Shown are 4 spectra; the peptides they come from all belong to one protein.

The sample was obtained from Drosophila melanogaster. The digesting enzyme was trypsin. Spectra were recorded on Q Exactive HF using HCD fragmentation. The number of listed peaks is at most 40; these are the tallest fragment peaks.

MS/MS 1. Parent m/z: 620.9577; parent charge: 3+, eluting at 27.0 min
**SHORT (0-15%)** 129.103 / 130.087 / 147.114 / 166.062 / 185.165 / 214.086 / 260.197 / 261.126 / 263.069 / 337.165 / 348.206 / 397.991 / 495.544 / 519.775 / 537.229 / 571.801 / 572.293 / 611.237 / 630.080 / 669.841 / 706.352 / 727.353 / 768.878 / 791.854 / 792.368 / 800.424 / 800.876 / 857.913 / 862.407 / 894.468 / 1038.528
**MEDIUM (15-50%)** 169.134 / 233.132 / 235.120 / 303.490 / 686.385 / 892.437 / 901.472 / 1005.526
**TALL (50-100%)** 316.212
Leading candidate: M[Oxidation]IM[Oxidation]DTQAHTNPNNTIK 99%
Explained peaks:
m/z 147.114: y1
m/z 260.197: y2
m/z 686.385: y6
m/z 800.424: y7
m/z 901.472: y8
m/z 1038.528: y9
m/z 519.775: y9++
m/z 669.841: y12++
m/z 727.353: y13++
m/z 800.876: y14++
m/z 261.126: b2
m/z 129.103: y1-H2O
m/z 130.087: y1-NH3
m/z 792.368: y14-NH3++
m/z 233.132: a2

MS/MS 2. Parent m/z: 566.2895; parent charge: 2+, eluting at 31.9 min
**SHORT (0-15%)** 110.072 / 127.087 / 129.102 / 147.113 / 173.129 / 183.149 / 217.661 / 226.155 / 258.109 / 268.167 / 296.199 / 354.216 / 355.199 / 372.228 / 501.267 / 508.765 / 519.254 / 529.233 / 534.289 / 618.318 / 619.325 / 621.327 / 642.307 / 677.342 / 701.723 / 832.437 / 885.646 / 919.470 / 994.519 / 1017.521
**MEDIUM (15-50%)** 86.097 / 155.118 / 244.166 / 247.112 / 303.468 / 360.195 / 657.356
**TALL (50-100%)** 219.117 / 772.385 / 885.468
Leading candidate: M[Oxidation]VIDGVEQPK 99%
Explained peaks:
m/z 147.113: y1
m/z 244.166: y2
m/z 372.228: y3
m/z 501.267: y4
m/z 657.356: y6
m/z 772.385: y7
m/z 885.468: y8
m/z 247.112: b2
m/z 360.195: b3
m/z 129.102: y1-H2O
m/z 226.155: y2-H2O
m/z 354.216: y3-H2O
m/z 355.199: y3-NH3
m/z 296.199: b3-CH4SO
m/z 219.117: a2
m/z 534.289: prec-CH4SO++
m/z 258.109: internal EQ
m/z 86.097: imm. L/I

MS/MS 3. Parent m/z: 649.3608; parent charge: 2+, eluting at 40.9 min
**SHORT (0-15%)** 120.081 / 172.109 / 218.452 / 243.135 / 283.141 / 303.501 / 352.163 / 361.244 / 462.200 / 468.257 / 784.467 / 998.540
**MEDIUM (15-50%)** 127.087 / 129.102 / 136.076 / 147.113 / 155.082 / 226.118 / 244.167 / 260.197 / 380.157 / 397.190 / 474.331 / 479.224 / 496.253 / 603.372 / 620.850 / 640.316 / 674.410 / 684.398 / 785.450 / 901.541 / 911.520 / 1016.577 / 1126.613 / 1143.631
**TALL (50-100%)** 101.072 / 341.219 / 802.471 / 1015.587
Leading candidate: GPQNVQAELTLK 99%
Explained peaks:
m/z 147.113: y1
m/z 260.197: y2
m/z 361.244: y3
m/z 474.331: y4
m/z 603.372: y5
m/z 674.410: y6
m/z 802.471: y7
m/z 901.541: y8
m/z 1015.587: y9
m/z 1143.631: y10
m/z 620.850: y11++
m/z 155.082: b2
m/z 283.141: b3
m/z 496.253: b5
m/z 129.102: y1-H2O
m/z 784.467: y7-H2O
m/z 785.450: y7-NH3
m/z 1126.613: y10-NH3
m/z 380.157: b4-NH3
m/z 479.224: b5-NH3
m/z 127.087: a2
m/z 468.257: a5
m/z 226.118: internal PQ
m/z 243.135: internal EL
m/z 101.072: imm. Q

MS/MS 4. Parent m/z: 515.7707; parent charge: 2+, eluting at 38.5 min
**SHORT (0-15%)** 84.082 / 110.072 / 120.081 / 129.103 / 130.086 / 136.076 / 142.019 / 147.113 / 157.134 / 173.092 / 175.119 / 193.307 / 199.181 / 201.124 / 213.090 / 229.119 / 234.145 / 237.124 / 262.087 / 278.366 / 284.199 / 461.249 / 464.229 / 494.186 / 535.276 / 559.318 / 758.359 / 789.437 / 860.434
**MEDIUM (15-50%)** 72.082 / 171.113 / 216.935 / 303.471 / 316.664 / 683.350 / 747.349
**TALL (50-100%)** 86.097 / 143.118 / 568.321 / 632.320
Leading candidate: GLLDPAAM[Oxidation]AR 99%
Explained peaks:
m/z 175.119: y1
m/z 464.229: y4
m/z 632.320: y6
m/z 316.664: y6++
m/z 747.349: y7
m/z 860.434: y8
m/z 171.113: b2
m/z 284.199: b3
m/z 568.321: y6-CH4SO
m/z 683.350: y7-CH4SO
m/z 143.118: a2
m/z 201.124: internal LD-CO
m/z 213.090: internal DP
m/z 229.119: internal LD
m/z 86.097: imm. L/I

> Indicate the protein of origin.
Phosphoribosylformylglycinamidine synthase (Pfas, P35421).

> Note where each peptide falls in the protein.
MVIDGVEQPK (244-253), MIMDTQAHTNPNNTIK (258-273), GLLDPAAMAR (740-749), GPQNVQAELTLK (1068-1079).

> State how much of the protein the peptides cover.
Coverage = 48/1354 residues = 4%.